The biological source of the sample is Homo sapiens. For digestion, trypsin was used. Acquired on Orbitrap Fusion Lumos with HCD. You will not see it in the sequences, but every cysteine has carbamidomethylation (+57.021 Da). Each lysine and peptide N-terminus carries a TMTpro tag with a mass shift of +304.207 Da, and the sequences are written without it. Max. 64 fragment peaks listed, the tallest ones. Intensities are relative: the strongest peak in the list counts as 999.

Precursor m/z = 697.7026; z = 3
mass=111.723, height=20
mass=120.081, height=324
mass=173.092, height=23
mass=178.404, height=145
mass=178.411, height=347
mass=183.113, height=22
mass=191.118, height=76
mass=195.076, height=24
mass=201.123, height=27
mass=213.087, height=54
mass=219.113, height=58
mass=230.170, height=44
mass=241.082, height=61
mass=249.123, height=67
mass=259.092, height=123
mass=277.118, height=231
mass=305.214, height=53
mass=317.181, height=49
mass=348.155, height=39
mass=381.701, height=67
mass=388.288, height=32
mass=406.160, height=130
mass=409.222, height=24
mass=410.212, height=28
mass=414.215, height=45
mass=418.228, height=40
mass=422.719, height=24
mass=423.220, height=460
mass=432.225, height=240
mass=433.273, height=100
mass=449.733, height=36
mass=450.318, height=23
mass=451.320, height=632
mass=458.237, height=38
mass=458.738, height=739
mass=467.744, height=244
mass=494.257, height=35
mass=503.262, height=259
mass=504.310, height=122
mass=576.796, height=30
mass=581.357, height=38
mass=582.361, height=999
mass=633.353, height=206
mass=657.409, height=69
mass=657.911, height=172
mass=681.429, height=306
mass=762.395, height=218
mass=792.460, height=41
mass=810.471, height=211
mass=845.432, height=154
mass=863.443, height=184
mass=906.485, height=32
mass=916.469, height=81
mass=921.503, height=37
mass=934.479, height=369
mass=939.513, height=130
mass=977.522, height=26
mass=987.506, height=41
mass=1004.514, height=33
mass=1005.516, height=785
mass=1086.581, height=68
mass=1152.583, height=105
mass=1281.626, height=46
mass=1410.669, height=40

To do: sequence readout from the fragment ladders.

Since the precursor at m/z 697.7026 has charge 3+, its neutral mass is 2090.086 Da.

y ladder (C-terminus first), start = water + proton (19.018):
y1 451.320: +432.302 = K(+304.21)
y2 582.361: +131.041 = M
y3 681.429: +99.068 = V
y4 810.471: +129.042 = E
y5 939.513: +129.042 = E
y6 1086.581: +147.068 = F
From the last y ion up to MH+: 1004.51 = a gap, not read here

Stepping through the b ions from the N-terminus, beginning from a proton (1.007):
b1 433.273: +432.266 = Q with the terminal +304.21
b2 504.310: +71.037 = A
b3 633.353: +129.043 = E
b4 762.395: +129.042 = E
b5 863.443: +101.048 = T
b6 934.479: +71.036 = A
b7 1005.516: +71.037 = A
b8 1152.583: +147.067 = F
b9 1281.626: +129.043 = E
b10 1410.669: +129.043 = E
Step from the final b ion to the whole peptide (MH+ - H2O): 662.41 = a gap, not read here

This spectrum was matched to QAEETAAFEEVMK, which has a computed mass of 2090.085 Da.

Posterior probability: 99%
Interpreted peaks:
- 582.361: y(2)+
- 1005.516: b(7)+
- 451.320: y(1)+
- 934.479: b(6)+
- 120.081: imm. F
- 681.429: y(3)+
- 277.118: internal FE
- 762.395: b(4)+
- 810.471: y(4)+
- 633.353: b(3)+
- 863.443: b(5)+
- 845.432: b(5)-H2O+
- 406.160: internal FEE
- 939.513: y(5)+
- 259.092: internal EE
- 504.310: b(2)+
- 1152.583: b(8)+
- 433.273: b(1)+
- 916.469: b(6)-H2O+
- 191.118: internal AF-CO
- 1086.581: y(6)+
- 249.123: internal FE-CO
- 241.082: internal EE-H2O
- 219.113: internal AF
- 305.214: whole tag
- 1281.626: b(9)+
- 987.506: b(7)-H2O+
- 792.460: y(4)-H2O+
- 1410.669: b(10)+
- 348.155: internal AFE
- 921.503: y(5)-H2O+
- 906.485: a(6)+
- 977.522: a(7)+
- 173.092: internal TA